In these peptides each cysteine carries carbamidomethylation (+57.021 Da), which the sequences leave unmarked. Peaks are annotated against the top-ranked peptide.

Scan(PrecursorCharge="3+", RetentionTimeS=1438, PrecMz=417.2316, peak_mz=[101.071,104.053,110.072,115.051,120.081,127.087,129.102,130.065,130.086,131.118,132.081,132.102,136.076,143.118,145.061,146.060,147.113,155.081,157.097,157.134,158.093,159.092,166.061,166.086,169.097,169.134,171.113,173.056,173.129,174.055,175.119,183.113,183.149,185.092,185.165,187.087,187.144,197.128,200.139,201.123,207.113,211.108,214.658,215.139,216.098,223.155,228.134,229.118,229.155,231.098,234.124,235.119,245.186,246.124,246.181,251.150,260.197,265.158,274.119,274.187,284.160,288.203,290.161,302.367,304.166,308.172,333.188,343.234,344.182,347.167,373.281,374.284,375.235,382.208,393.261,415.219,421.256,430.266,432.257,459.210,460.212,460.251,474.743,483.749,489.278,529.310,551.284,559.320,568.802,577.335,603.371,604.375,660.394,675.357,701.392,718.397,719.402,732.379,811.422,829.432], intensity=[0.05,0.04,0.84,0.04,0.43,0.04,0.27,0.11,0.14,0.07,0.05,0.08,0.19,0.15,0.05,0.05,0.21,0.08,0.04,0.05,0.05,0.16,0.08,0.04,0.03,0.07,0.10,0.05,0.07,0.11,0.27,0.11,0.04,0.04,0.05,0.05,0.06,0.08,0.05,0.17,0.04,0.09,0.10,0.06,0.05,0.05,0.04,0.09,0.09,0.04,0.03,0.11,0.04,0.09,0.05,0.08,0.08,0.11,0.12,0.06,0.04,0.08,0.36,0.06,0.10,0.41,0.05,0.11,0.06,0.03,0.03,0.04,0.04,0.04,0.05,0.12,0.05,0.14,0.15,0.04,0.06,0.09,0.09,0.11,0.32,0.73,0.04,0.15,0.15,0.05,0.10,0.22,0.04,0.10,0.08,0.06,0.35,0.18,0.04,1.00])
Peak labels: immonium H = 110.072 | a2 = 143.118 | y1-NH3 = 158.093 | immonium W = 159.092 | b2 = 171.113 | y1 = 175.119 | internal GGT = 216.098 | y2 = 274.187 | internal GIH = 308.172 | y3 = 375.235 | a4 = 393.261 | y8(2+) = 415.219 | b4 = 421.256 | y4 = 432.257 | y9-H2O(2+) = 474.743 | y9(2+) = 483.749 | y5 = 489.278 | y11(2+) = 568.802 | y6 = 675.357 | y7 = 732.379 | y8-H2O = 811.422 | y8 = 829.432
Suggested sequence: LGIHPGWGGTVR - 99%
PTMs: none; Mass error: +0.2 ppm; Backbone bonds with an ion: 11 of 11; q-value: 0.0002; Peptide ends: one end was not made by the enzyme

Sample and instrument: Taxonomy: Legionella pneumophila. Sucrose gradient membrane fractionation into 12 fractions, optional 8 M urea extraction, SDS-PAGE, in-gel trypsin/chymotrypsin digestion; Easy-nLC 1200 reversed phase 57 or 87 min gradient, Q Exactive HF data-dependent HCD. Digestion of the proteins employed trypsin. Which fragmentation method? HCD.